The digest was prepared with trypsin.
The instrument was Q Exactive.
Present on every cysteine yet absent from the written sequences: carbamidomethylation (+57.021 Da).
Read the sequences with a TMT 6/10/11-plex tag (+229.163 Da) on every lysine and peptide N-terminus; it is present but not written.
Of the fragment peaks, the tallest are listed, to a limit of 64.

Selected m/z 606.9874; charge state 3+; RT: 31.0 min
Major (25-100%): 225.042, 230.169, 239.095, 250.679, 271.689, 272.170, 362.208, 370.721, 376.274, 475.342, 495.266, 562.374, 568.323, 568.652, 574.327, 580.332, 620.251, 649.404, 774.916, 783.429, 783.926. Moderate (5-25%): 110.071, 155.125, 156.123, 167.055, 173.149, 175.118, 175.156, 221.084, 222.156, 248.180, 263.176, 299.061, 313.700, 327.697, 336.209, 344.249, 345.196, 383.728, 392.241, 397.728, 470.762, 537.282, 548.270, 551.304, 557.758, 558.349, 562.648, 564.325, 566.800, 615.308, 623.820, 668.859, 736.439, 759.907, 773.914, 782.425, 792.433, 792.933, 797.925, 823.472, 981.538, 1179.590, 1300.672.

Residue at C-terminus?
It is lysine (K).

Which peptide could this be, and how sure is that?
- RRES[+79.9663]ASSSSSVK	95%

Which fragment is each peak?
intact tag (230.169), y_1 (376.274), prec-H3PO4^3 (574.327), b_2^2 (271.689), b_4-H3PO4^2 (370.721), y_3 (562.374), y_2 (475.342), y_4 (649.404), y_5 (736.439), b_3-NH3^2 (327.697), y_6 (823.472), b_2-NH3^2 (263.176), b_10-H3PO4^2 (623.820), b_3^2 (336.209), y_8 (981.538)

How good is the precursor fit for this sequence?
The deviation from the calculated m/z of 606.9874 is +0.1 ppm.

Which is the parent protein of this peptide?
DNA methyltransferase 1-associated protein 1 (DMAP1, Q9NPF5), residues 451 to 462.

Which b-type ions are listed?
b2 and b3.

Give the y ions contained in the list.
y1, y2, y3, y4, y5, y6 and y8.